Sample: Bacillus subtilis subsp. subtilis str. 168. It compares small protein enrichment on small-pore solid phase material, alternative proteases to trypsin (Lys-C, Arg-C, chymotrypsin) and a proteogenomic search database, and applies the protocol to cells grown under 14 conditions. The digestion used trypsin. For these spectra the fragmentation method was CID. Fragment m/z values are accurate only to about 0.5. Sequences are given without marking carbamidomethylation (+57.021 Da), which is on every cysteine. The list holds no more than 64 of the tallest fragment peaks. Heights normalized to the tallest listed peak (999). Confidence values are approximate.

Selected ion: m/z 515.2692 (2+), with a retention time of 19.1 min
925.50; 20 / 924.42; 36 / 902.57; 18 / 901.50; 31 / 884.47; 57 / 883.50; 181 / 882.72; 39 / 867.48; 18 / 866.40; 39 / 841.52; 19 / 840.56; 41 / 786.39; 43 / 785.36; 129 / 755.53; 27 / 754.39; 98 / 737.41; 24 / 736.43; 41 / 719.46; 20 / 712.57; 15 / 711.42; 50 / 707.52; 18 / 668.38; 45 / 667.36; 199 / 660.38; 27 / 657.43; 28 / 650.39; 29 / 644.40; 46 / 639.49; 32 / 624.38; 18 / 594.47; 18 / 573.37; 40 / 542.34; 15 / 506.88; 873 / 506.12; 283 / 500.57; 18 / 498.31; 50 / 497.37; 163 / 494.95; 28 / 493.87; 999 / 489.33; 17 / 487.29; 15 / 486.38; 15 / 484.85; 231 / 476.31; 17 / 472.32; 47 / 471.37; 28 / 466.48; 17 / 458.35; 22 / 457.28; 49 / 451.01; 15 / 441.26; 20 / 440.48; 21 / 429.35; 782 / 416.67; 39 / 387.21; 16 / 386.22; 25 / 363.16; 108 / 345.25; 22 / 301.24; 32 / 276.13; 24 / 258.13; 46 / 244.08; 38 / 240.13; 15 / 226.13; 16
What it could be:
1. [+43.0058]-EGRAPISEK, probability 85%
Calculated mass: 1028.5251 Da | Precursor error: -1.2 ppm | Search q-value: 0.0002 | Protein: Lactate utilization protein B (lutB, O07021) | Protein positions: 394-402 | Organism: Bacillus subtilis | Measured neutral mass: 1028.524 Da | Order not shown by the fragments: G2-R3, P5-I6
Explained peaks: 258.13 = y_2-H2O, 276.13 = y_2, 345.25 = y_3-H2O, 363.16 = y_3, 386.22 = b_3, 429.35 = y_8²⁺, 457.28 = b_4, 506.12 = parent-H2O²⁺, 573.37 = y_5, 644.40 = y_6, 650.39 = b_6-NH3, 667.36 = b_6, 668.38 = b_6 13C, 736.43 = b_7-H2O, 754.39 = b_7, 755.53 = b_7 13C, 840.56 = y_8-NH3, 841.52 = y_8-NH3 13C, 866.40 = b_8-NH3, 867.48 = b_8-NH3 13C, 883.50 = b_8, 884.47 = b_8 13C